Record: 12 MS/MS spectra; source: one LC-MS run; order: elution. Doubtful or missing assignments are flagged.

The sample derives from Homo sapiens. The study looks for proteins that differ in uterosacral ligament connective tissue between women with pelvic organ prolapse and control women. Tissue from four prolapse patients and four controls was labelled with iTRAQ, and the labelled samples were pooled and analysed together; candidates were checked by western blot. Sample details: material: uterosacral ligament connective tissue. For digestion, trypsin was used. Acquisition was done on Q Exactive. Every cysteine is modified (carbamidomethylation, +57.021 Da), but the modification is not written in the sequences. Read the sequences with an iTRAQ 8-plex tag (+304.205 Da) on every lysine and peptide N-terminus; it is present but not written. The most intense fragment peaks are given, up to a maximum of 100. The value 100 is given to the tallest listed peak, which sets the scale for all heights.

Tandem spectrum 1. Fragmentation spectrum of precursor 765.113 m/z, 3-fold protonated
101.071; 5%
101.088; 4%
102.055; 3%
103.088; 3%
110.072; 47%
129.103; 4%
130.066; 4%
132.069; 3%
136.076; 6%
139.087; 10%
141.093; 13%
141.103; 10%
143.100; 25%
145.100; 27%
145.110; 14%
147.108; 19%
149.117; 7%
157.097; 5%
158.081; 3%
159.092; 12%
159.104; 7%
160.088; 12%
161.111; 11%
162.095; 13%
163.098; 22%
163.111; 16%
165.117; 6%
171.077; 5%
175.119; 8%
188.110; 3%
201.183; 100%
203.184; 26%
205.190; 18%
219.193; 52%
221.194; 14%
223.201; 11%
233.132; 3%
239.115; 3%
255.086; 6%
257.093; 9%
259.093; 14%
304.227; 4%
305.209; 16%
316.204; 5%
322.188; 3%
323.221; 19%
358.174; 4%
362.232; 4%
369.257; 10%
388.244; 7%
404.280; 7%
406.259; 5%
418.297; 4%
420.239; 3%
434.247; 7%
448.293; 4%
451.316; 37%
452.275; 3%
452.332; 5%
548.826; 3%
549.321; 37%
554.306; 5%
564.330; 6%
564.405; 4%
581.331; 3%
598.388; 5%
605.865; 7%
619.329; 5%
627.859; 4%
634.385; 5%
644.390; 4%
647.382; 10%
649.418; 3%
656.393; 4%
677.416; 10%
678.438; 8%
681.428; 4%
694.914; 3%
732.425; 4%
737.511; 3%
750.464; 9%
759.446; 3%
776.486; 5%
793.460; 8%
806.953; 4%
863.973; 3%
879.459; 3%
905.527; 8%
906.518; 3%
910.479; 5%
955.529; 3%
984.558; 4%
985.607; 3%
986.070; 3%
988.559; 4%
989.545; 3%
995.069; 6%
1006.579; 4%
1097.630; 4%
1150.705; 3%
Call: KSASDLTWDNLK via the M+3 peak
Est. probability: 0.99
Runners-up: none
Explained intensity: 18%; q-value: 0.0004; Source protein: Serotransferrin (TF, P02787)
Fragment matches:
m/z 451.316: y1
m/z 564.405: y2
m/z 678.438: y3
m/z 793.460: y4
m/z 737.511: b1
m/z 369.257: b1^2
m/z 448.293: b3^2
m/z 1097.630: b5
m/z 549.321: b5^2
m/z 605.865: b6^2
m/z 656.393: b7^2
m/z 806.953: b9^2
m/z 863.973: b10^2
m/z 647.382: b7-H2O^2
m/z 159.092: immonium W
m/z 305.209: cleaved tag

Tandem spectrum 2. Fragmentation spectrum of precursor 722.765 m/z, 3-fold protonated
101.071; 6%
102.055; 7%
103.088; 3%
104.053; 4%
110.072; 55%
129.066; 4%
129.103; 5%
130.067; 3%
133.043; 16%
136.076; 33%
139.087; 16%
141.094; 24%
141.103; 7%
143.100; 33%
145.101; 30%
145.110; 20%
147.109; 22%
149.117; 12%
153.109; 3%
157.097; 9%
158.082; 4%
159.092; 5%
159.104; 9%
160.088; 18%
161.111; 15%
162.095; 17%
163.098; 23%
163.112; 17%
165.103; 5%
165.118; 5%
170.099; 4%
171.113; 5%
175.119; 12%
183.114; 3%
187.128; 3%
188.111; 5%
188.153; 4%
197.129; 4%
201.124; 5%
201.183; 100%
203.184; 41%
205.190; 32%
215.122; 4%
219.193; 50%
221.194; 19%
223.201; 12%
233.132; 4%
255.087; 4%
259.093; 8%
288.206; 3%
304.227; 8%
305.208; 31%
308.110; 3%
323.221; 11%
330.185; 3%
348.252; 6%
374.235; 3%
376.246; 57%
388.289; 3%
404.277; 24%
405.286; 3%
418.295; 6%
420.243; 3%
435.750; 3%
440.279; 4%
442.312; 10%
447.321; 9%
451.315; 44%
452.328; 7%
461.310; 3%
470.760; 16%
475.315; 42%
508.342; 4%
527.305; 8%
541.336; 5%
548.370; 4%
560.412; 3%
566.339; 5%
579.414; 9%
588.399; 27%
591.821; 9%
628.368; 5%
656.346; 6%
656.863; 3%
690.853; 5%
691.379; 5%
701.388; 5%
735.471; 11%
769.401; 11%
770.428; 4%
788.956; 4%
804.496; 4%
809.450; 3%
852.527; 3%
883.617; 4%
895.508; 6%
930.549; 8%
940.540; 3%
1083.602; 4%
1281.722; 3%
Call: AVIFCLSADKK via the M+2 peak
Est. probability: 0.99
Runners-up: none
Explained intensity: 19%; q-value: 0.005; Source protein: Destrin (DSTN, P60981)
Fragment matches:
m/z 451.315: y1
m/z 883.617: y2
m/z 442.312: y2^2
m/z 788.956: y8^2
m/z 376.246: b1
m/z 475.315: b2
m/z 588.399: b3
m/z 735.471: b4
m/z 895.508: b5
m/z 348.252: a1
m/z 447.321: a2
m/z 560.412: a3
m/z 133.043: immonium C(cam)

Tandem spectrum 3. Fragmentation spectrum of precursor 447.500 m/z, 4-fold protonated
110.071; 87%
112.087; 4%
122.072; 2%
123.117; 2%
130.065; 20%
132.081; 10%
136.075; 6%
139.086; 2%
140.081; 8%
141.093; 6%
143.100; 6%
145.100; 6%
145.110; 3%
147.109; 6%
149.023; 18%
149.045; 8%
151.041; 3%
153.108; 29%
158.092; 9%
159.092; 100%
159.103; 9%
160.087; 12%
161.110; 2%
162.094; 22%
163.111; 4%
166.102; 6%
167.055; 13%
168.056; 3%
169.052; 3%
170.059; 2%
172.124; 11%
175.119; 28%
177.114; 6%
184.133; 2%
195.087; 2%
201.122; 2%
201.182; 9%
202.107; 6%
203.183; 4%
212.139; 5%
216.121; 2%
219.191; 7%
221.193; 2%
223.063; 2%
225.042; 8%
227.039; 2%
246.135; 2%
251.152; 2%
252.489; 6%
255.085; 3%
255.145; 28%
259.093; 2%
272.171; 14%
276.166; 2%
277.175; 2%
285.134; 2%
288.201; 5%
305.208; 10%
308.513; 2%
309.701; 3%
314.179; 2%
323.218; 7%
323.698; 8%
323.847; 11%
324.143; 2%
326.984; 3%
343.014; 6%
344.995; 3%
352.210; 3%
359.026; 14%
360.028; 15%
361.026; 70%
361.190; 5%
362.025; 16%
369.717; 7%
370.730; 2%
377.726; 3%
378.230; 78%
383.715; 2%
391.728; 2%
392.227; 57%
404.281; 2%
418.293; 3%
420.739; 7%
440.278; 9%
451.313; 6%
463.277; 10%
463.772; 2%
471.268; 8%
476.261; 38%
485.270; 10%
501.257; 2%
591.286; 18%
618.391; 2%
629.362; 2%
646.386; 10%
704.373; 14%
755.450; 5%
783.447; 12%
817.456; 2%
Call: RGQHWLLDGFPR via the M+1 peak
Est. probability: 0.99
Runners-up: none
Explained intensity: 43%; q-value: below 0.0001; Source protein: Adenylate kinase 4, mitochondrial (AK4, P27144)
Fragment matches:
m/z 175.119: y1
m/z 272.171: y2
m/z 476.261: y4
m/z 591.286: y5
m/z 704.373: y6
m/z 817.456: y7
m/z 646.386: b3
m/z 323.698: b3^2
m/z 783.447: b4
m/z 392.227: b4^2
m/z 485.270: b5^2
m/z 323.847: b5^3
m/z 158.092: y1-NH3
m/z 255.145: y2-NH3
m/z 629.362: b3-NH3
m/z 383.715: b4-NH3^2
m/z 618.391: a3
m/z 324.143: int. HW
m/z 110.071: immonium H
m/z 112.087: immonium R-NH3
m/z 159.092: immonium W

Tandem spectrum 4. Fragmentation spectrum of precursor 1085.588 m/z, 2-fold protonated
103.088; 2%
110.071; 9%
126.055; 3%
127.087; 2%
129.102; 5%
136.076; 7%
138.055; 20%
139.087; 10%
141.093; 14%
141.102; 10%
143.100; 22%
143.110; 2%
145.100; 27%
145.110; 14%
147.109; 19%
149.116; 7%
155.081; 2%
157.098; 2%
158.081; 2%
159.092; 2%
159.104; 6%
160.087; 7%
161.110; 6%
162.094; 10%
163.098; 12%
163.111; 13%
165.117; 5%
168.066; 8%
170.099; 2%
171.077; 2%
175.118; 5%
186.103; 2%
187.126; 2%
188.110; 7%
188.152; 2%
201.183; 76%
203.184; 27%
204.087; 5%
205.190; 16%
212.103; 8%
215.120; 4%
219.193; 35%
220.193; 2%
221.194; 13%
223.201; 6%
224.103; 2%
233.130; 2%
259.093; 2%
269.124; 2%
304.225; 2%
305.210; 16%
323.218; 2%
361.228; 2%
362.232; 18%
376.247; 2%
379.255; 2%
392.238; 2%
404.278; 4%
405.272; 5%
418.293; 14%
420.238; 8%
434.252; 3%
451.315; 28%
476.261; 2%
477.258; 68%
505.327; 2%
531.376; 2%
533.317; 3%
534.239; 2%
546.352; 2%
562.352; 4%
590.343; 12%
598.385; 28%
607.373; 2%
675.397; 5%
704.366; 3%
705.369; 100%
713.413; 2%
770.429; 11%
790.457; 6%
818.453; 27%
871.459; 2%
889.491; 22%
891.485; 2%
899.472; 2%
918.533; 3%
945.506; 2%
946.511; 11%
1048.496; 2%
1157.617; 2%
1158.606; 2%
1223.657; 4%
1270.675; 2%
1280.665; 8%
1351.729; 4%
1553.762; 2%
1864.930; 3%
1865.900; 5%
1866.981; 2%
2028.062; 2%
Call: GDLDIAGPNLEGDFK via the M+1 peak
Est. probability: 0.99
Runners-up: none
Explained intensity: 41%; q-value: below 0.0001; Source protein: Neuroblast differentiation-associated protein AHNAK (AHNAK, Q09666)
Fragment matches:
m/z 451.315: y1
m/z 598.385: y2
m/z 713.413: y3
m/z 770.429: y4
m/z 899.472: y5
m/z 1223.657: y8
m/z 1280.665: y9
m/z 1351.729: y10
m/z 362.232: b1
m/z 477.258: b2
m/z 590.343: b3
m/z 705.369: b4
m/z 818.453: b5
m/z 889.491: b6
m/z 946.511: b7
m/z 1157.617: b9
m/z 1270.675: b10
m/z 1553.762: b13-H2O
m/z 562.352: a3
m/z 790.457: a5
m/z 269.124: int. GPN
m/z 305.210: cleaved tag

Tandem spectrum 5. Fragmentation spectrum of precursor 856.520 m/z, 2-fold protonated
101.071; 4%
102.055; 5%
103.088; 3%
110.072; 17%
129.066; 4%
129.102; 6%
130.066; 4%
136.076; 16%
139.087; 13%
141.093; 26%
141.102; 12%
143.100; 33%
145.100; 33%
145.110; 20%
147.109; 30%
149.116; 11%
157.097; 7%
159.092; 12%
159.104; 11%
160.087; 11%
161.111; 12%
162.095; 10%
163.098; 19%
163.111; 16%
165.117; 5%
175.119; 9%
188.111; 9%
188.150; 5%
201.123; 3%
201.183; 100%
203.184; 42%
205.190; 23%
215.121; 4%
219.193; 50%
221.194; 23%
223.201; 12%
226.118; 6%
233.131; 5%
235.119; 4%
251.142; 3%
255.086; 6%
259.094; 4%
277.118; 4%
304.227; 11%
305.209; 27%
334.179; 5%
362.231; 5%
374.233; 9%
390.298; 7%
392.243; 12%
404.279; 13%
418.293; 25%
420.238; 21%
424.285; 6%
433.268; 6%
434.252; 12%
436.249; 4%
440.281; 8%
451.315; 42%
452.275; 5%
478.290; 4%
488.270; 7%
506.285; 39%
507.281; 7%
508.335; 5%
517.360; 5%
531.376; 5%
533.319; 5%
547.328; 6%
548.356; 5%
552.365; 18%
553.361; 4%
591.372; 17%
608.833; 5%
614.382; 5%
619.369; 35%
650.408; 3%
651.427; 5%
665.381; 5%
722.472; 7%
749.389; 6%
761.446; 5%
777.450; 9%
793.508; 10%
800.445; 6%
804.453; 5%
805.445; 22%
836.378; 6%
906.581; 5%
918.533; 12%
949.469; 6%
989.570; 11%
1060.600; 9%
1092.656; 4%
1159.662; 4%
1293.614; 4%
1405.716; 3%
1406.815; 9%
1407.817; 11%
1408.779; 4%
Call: SNIWLAAVTK via the M+1 peak
Est. probability: 0.99
Runners-up: none
Explained intensity: 26%; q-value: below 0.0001; Source protein: AP-2 complex subunit mu (AP2M1, Q96CW1)
Fragment matches:
m/z 451.315: y1
m/z 552.365: y2
m/z 651.427: y3
m/z 722.472: y4
m/z 793.508: y5
m/z 906.581: y6
m/z 1092.656: y7
m/z 392.243: b1
m/z 506.285: b2
m/z 619.369: b3
m/z 805.445: b4
m/z 918.533: b5
m/z 989.570: b6
m/z 1060.600: b7
m/z 1159.662: b8
m/z 488.270: b2-H2O
m/z 478.290: a2
m/z 591.372: a3
m/z 777.450: a4
m/z 159.092: immonium W
m/z 305.209: cleaved tag

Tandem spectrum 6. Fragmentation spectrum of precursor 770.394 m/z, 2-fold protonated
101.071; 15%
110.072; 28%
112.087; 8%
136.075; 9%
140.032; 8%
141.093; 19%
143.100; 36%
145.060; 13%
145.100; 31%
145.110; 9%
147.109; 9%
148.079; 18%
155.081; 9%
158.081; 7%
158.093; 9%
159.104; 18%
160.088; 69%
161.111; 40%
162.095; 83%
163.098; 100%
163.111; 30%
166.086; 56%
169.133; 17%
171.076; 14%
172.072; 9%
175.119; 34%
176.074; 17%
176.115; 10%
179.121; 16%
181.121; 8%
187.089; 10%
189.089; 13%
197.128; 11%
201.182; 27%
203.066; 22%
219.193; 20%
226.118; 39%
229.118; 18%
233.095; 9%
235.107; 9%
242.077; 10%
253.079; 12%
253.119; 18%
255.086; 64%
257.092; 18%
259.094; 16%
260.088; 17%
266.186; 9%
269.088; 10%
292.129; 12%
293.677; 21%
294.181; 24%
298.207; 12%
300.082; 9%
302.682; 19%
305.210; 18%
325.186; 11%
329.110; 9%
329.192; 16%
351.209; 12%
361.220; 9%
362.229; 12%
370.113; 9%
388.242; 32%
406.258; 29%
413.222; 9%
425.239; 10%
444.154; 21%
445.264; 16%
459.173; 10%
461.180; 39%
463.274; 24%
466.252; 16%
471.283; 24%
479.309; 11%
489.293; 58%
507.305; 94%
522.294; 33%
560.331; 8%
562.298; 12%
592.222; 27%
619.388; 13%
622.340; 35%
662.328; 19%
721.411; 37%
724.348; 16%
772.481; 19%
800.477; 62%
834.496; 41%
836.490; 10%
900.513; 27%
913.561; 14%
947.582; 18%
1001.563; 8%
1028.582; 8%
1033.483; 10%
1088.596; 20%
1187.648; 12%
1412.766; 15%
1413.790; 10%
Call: TTPPVLDSDGSF
Est. probability: 0.99
Runners-up: none
Explained intensity: 19%; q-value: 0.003; Termini: one end was not made by the enzyme
Fragment matches:
m/z 166.086: y1
m/z 253.119: y2
m/z 1033.483: y10
m/z 406.258: b1
m/z 507.305: b2
m/z 800.477: b5
m/z 913.561: b6
m/z 1028.582: b7
m/z 235.107: y2-H2O
m/z 292.129: y3-H2O
m/z 489.293: b2-H2O
m/z 479.309: a2
m/z 772.481: a5
m/z 305.210: cleaved tag

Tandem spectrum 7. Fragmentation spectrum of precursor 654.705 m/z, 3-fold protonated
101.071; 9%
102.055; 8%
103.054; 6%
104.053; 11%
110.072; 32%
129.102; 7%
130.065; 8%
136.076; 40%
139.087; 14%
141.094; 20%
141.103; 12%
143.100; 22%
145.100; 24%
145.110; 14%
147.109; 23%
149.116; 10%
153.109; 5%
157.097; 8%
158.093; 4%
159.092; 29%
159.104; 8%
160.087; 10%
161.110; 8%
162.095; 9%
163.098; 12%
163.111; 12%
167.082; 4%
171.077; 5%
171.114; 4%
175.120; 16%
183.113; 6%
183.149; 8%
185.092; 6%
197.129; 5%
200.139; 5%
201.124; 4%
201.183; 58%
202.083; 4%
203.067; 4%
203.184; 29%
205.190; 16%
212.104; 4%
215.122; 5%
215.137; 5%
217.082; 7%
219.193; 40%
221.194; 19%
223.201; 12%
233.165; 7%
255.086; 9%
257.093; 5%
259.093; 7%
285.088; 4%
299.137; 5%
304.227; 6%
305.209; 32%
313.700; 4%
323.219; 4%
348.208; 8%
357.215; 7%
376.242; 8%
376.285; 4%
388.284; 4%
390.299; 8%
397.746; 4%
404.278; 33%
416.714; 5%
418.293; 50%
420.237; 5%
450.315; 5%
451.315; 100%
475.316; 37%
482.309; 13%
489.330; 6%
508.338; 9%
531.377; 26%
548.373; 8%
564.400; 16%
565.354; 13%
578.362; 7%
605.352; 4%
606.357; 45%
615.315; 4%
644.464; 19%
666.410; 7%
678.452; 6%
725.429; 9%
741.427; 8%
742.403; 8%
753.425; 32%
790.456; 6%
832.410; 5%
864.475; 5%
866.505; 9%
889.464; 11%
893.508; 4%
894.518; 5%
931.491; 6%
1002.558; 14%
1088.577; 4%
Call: VAMFLTDSNNIK via the M+1 peak
Est. probability: 0.98
Runners-up: none
Explained intensity: 26%; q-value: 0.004; Source protein: Lysine--tRNA ligase (KARS1, Q15046)
Fragment matches:
m/z 451.315: y1
m/z 564.400: y2
m/z 678.452: y3
m/z 404.278: b1
m/z 475.316: b2
m/z 606.357: b3
m/z 753.425: b4
m/z 866.505: b5
m/z 376.285: a1
m/z 578.362: a3
m/z 725.429: a4
m/z 104.053: immonium M
m/z 305.209: cleaved tag

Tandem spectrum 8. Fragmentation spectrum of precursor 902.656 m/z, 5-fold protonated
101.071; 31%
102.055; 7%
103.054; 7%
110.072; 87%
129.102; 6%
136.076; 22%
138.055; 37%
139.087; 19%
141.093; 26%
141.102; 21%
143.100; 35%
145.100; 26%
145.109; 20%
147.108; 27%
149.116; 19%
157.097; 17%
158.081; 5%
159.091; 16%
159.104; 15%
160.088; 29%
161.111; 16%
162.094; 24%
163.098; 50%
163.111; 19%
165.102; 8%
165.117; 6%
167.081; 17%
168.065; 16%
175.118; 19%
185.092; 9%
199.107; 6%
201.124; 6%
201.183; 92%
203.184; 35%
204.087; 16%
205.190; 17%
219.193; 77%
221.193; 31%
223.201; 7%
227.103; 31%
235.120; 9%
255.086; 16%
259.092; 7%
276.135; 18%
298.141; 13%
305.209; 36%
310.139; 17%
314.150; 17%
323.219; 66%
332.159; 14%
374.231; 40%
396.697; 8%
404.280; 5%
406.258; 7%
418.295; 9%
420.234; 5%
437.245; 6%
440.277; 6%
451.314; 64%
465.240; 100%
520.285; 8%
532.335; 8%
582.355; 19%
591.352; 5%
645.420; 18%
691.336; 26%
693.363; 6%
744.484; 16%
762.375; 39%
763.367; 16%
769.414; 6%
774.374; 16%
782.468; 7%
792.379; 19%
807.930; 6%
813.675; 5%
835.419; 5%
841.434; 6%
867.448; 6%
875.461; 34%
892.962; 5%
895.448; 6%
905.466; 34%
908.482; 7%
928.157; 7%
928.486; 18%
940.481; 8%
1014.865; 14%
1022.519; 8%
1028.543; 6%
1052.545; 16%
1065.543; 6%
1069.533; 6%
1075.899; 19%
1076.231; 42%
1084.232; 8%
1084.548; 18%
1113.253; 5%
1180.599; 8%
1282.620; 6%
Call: CPEAIFQPSFLGIESSGIHETTFNSIMKCDVDIR via the M+2 peak
Est. probability: 0.55
Runners-up: none
Fragment matches:
m/z 175.118: y1
m/z 465.240: b1
m/z 691.336: b3
m/z 762.375: b4
m/z 875.461: b5
m/z 1022.519: b6
m/z 892.962: y12-NH3^2
m/z 437.245: a1
m/z 101.071: immonium Q
m/z 102.055: immonium E
m/z 110.072: immonium H

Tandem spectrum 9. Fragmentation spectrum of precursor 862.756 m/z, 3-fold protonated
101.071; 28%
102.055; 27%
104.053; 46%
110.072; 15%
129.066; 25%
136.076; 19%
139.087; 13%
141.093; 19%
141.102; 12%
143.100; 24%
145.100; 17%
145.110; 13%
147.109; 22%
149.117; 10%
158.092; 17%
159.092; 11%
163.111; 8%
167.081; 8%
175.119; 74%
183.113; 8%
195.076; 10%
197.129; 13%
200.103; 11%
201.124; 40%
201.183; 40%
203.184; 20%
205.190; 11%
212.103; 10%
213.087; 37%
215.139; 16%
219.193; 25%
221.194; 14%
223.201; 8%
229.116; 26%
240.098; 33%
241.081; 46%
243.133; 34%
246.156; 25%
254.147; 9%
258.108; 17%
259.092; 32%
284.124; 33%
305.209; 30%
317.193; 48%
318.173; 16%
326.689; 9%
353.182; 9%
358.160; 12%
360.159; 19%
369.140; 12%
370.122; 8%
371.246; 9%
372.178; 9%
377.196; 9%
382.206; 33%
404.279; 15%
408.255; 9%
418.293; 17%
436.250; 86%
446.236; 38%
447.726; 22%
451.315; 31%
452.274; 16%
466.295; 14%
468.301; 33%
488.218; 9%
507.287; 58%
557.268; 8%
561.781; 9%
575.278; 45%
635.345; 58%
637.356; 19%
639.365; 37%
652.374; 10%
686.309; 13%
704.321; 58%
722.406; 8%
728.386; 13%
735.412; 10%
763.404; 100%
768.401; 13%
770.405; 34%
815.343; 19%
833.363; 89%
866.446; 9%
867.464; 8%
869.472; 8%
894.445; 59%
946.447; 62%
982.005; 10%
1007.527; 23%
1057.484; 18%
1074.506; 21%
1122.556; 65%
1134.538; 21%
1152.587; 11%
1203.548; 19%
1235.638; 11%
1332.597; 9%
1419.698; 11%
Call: MAQQM(+15.99)LDLEEQLEEEEAAR via the M+3 peak
Est. probability: 0.90
Runners-up: none
Explained intensity: 41%; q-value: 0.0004; Source protein: Myosin-11 (MYH11, P35749)
Fragment matches:
m/z 175.119: y1
m/z 246.156: y2
m/z 317.193: y3
m/z 446.236: y4
m/z 575.278: y5
m/z 704.321: y6
m/z 833.363: y7
m/z 946.447: y8
m/z 1074.506: y9
m/z 1203.548: y10
m/z 1332.597: y11
m/z 436.250: b1
m/z 507.287: b2
m/z 635.345: b3
m/z 763.404: b4
m/z 158.092: y1-NH3
m/z 557.268: y5-H2O
m/z 686.309: y6-H2O
m/z 1057.484: y9-NH3
m/z 408.255: a1
m/z 735.412: a4
m/z 358.160: int. DLE
m/z 372.178: int. LEE
m/z 101.071: immonium Q
m/z 102.055: immonium E
m/z 104.053: immonium M

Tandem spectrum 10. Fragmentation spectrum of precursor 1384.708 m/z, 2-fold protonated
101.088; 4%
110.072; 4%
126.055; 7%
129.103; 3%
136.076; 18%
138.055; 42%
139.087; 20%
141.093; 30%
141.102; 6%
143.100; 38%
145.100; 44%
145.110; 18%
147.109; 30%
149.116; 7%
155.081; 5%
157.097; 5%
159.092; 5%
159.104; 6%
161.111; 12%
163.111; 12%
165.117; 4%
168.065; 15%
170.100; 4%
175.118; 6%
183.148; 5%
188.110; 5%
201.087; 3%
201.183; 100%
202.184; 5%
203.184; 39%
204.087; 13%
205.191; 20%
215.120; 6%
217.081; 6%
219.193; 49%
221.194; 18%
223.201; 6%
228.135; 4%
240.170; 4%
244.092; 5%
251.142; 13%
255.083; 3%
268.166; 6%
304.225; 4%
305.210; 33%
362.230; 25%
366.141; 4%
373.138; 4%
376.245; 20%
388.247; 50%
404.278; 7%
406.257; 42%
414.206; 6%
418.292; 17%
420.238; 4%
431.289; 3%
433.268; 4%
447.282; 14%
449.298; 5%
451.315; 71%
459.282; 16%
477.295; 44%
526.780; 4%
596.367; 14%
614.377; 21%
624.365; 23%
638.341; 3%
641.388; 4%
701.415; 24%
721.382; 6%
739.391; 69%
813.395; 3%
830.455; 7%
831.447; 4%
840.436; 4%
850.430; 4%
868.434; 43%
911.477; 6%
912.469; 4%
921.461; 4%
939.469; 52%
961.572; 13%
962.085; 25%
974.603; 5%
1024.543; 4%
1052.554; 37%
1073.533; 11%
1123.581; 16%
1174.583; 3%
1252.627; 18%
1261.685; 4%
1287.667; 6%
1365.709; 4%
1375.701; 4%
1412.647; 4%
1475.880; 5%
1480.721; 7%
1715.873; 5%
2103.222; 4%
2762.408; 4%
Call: TAFDEAIAELDTLNEESYK via the M+1 peak
Est. probability: 0.99
Runners-up: none
Explained intensity: 41%; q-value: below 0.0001; Source protein: 14-3-3 protein beta/alpha (YWHAB, P31946)
Fragment matches:
m/z 451.315: y1
m/z 614.377: y2
m/z 701.415: y3
m/z 830.455: y4
m/z 1073.533: y6
m/z 1287.667: y8
m/z 1715.873: y12
m/z 406.257: b1
m/z 477.295: b2
m/z 624.365: b3
m/z 739.391: b4
m/z 868.434: b5
m/z 939.469: b6
m/z 1052.554: b7
m/z 1123.581: b8
m/z 1252.627: b9
m/z 1365.709: b10
m/z 1480.721: b11
m/z 459.282: b2-H2O
m/z 721.382: b4-H2O
m/z 850.430: b5-H2O
m/z 921.461: b6-H2O
m/z 449.298: a2
m/z 596.367: a3
m/z 840.436: a5
m/z 911.477: a6
m/z 1375.701: p-NH3^2
m/z 136.076: immonium Y
m/z 305.210: cleaved tag

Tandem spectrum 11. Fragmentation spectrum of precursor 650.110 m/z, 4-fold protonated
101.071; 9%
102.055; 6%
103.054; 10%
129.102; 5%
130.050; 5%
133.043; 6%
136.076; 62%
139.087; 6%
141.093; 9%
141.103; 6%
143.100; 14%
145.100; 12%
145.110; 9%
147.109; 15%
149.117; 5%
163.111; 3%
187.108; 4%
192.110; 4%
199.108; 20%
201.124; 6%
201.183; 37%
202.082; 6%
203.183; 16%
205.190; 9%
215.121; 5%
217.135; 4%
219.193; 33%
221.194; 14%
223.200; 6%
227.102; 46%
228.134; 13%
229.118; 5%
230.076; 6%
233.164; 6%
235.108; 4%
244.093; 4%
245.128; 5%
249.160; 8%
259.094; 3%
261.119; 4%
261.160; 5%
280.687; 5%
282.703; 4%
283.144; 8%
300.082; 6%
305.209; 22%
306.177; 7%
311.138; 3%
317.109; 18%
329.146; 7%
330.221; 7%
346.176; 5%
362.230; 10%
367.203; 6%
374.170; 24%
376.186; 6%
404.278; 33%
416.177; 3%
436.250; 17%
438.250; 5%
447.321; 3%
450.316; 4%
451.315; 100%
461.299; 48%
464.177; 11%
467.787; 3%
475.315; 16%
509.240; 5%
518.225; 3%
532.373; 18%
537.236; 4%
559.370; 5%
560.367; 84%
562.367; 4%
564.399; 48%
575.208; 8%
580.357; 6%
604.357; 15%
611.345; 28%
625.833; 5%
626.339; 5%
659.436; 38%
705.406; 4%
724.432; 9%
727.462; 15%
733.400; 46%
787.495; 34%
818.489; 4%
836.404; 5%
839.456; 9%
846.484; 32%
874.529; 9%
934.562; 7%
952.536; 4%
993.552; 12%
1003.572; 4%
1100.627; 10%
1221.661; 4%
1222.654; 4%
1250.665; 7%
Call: VGVVQFSNDVFPEFYLK via the M+1 peak
Est. probability: 0.99
Runners-up: none
Explained intensity: 46%; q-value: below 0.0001; Source protein: Collagen alpha-3(VI) chain (COL6A3, P12111)
Fragment matches:
m/z 451.315: y1
m/z 564.399: y2
m/z 282.703: y2^2
m/z 727.462: y3
m/z 874.529: y4
m/z 1003.572: y5
m/z 1100.627: y6
m/z 404.278: b1
m/z 461.299: b2
m/z 560.367: b3
m/z 659.436: b4
m/z 787.495: b5
m/z 934.562: b6
m/z 1250.665: b9
m/z 532.373: a3
m/z 317.109: int. SND
m/z 329.146: int. NDV
m/z 374.170: int. FPE
m/z 416.177: int. SNDV
m/z 464.177: int. FSND
m/z 101.071: immonium Q
m/z 102.055: immonium E
m/z 136.076: immonium Y
m/z 305.209: cleaved tag

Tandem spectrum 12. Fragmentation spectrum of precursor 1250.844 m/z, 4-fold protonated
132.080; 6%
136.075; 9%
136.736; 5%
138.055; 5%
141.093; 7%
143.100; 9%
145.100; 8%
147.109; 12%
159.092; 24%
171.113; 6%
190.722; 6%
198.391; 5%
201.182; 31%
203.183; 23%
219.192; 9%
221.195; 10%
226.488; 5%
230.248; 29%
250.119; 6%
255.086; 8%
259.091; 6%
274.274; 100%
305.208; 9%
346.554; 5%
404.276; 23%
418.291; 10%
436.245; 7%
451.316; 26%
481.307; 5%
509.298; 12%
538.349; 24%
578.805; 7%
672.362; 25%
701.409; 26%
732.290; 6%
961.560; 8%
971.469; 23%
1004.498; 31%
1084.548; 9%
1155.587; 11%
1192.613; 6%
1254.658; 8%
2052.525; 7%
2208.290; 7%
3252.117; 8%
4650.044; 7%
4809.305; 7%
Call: GFYPSDIAVEWESSGQPENNYNTTPPMLDSDGSFFLYSK via the M+2 peak
Est. probability: 0.70
Runners-up: GFYPSDIAVEWESSGQPENNYN(+0.98)TTPPMLDSDGSFFLYSK via the M+1 peak 0.05; GFYPSDIAVEWESSGQPEN(+0.98)NYNTTPPMLDSDGSFFLYSK via the M+1 peak 0.05; GFYPSDIAVEWESSGQPENN(+0.98)YNTTPPMLDSDGSFFLYSK via the M+1 peak 0.05
The 1 Da shift has two readings: isotope or deamidation.
Source protein: Immunoglobulin heavy constant gamma 3 (IGHG3, P01860)
Fragment matches for the leading candidate:
m/z 451.316: y1
m/z 538.349: y2
m/z 701.409: y3
m/z 961.560: y5
m/z 1004.498: y15^2
m/z 509.298: b2
m/z 672.362: b3
m/z 971.469: b6
m/z 1084.548: b7
m/z 1155.587: b8
m/z 1254.658: b9
m/z 481.307: a2
m/z 732.290: int. PENNYN
m/z 136.075: immonium Y
m/z 159.092: immonium W
m/z 305.208: cleaved tag